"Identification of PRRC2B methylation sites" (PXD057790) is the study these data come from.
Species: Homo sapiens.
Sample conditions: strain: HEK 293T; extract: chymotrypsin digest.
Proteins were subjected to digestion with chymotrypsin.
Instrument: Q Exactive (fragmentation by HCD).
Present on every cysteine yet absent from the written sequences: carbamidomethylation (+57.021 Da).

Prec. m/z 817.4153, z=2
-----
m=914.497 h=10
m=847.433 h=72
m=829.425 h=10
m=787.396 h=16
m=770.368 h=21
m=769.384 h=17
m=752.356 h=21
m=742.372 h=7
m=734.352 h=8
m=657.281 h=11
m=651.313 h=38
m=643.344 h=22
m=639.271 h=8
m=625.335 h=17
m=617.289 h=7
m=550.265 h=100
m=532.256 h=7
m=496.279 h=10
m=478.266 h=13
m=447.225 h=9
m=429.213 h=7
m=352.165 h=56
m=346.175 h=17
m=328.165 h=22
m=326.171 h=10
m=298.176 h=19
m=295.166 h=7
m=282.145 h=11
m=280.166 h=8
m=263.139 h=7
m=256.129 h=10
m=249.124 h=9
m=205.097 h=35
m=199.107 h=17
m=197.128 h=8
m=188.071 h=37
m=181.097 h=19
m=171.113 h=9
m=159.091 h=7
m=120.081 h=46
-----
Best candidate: SSVTNQGLPVTPTFW (0.90)
Modifications: none | Molecular formula: C75H112N18O23 | Error: +0.8 ppm | Matched intensity: 79% | Bond coverage: 6 of 14 | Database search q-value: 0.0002 | Protein: Myb-binding protein 1A (MYBBP1A, Q9BQG0) | Residues: 378-392 | Organism: Homo sapiens
Peaks accounted for: [(550.27, "y4"), (847.43, "y7"), (352.17, "y2"), (120.08, "imm(F)"), (651.31, "y5"), (205.10, "y1"), (643.34, "int. PVTPTF"), (328.17, "int. PTF-H2O"), (770.37, "b8-NH3"), (298.18, "int. PVT"), (181.10, "int. TP-H2O"), (199.11, "int. TP"), (346.18, "int. PTF"), (769.38, "b8-H2O"), (787.40, "b8"), (657.28, "b7-NH3"), (496.28, "int. PVTPT"), (829.43, "y7-H2O"), (256.13, "b3-H2O"), (171.11, "int. GL"), (447.23, "int. TPTF"), (249.12, "int. TF"), (280.17, "int. PVT-H2O"), (197.13, "int. PV"), (159.09, "imm(W)"), (617.29, "b6"), (532.26, "y4-H2O")]